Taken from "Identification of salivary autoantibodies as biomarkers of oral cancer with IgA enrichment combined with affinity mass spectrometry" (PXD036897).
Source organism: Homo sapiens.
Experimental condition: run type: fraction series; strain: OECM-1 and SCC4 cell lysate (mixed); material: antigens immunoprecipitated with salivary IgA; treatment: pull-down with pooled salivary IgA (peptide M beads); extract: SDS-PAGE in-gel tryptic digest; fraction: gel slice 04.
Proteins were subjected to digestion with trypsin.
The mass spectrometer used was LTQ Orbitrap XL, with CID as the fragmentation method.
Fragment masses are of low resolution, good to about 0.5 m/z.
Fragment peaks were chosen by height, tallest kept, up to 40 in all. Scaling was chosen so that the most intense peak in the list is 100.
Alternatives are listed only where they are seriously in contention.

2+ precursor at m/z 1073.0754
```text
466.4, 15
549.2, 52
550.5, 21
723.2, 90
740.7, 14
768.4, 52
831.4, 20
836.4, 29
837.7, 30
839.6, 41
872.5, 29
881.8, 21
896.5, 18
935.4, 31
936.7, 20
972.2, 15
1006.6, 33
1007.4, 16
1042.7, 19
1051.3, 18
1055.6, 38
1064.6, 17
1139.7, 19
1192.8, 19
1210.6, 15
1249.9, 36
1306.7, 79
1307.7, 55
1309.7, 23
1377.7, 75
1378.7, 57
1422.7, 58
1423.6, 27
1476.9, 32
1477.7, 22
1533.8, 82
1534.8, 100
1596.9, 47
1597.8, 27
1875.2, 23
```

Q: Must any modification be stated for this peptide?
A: The answer is yes: propionamide on C17.

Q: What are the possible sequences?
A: SPTVVKGVAGGSVAVLC(pam)PYNR
Confidence: strong, 90%

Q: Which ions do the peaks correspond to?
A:
549.2: y4
723.2: y5
836.4: y6
935.4: y7
1006.6: y8
1306.7: y12
1377.7: y13
1476.9: y14
1533.8: y15
831.4: y16²⁺
768.4: b8
839.6: b9
896.5: b10
1139.7: b13
1210.6: b14
1309.7: b15
1422.7: b16
1596.9: b17
972.2: y19-H2O²⁺
1007.4: y8 iso1
1307.7: y12 iso1
1378.7: y13 iso1
1423.6: b16 iso1
1477.7: y14 iso1
1597.8: b17 iso1

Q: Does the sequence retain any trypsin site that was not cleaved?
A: Missed cleavages: 1; C-terminal to K6.

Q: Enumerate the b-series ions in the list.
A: b8, b9, b10, b13, b14, b15, b16 and b17.

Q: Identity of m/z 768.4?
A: The signal at m/z 768.4 corresponds to b8, namely the first 8 residues (SPTVVKGV), charge 1+.

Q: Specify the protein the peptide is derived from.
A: Polymeric immunoglobulin receptor (PIGR, P01833), residues 355 to 375.